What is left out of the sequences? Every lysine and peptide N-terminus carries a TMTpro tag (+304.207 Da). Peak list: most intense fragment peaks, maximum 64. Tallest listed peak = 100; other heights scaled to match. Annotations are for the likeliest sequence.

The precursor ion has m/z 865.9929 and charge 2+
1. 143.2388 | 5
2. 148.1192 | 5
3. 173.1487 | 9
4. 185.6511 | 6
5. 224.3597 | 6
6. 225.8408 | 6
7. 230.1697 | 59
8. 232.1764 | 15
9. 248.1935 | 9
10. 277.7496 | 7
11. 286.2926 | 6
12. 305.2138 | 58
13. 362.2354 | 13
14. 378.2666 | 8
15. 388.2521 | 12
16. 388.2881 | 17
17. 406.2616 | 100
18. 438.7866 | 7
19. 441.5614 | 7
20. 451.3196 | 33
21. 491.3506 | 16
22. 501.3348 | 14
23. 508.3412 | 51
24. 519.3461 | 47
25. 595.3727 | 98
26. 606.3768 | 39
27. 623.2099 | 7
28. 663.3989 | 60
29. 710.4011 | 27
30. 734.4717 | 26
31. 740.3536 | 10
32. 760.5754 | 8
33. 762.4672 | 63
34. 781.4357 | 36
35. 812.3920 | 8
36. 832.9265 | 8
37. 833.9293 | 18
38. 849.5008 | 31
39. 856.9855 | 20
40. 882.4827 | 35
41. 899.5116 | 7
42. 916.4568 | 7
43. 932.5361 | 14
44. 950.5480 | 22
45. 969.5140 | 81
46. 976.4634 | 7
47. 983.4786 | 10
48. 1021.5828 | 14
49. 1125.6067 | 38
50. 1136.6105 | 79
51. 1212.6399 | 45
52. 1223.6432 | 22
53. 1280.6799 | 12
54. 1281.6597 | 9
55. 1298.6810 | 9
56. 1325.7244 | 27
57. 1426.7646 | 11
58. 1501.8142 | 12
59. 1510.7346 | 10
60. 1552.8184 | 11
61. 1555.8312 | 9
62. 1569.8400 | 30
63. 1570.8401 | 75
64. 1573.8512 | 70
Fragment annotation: 451.3196 y1 +K | 508.3412 y2 +G | 595.3727 y3 +S | 710.4011 y4 +D | 781.4357 y5 +A | 882.4827 y6 +T | 969.5140 y7 +S | 1125.6067 y9 +GV | 1212.6399 y10 +S | 1325.7244 y11 +I | 406.2616 b1 +T | 519.3461 b2 +I | 606.3768 b3 +S | 663.3989 b4 +G | 762.4672 b5 +V | 849.5008 b6 +S | 950.5480 b7 +T | 1021.5828 b8 +A | 1136.6105 b9 +D | 1223.6432 b10 +S | 501.3348 b2-H2O | 932.5361 b7-H2O | 378.2666 a1 | 491.3506 a2 | 734.4717 a5 | 856.9855 prec-H2O^2 | 305.2138 intact tag
Top candidate: TISGVSTADSGK
Estimated confidence: 99%
Mods: only the fixed ones; Molecular formula: C61[13C]14H129N15[15N]4O26; Calculated monoisotopic mass: 1729.9707 Da; Mass error: +0.3 ppm; Backbone bonds with an ion: 11 of 11; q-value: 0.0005; From protein: Myomesin-1 (Myom1, Q62234); Taxon: Mus musculus; Precursor neutral mass: 1729.971 Da; Specificity: one end was not made by the enzyme; Order not shown by the fragments: none

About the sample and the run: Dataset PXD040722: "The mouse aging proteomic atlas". The sample under study is from Mus musculus. Recorded for this sample: strain: C57BL/6J; genotype: wild type; mixed in run: ages 6, 15, 24 and 30 months. For digestion, trypsin was used. MS instrument: Orbitrap Fusion Lumos.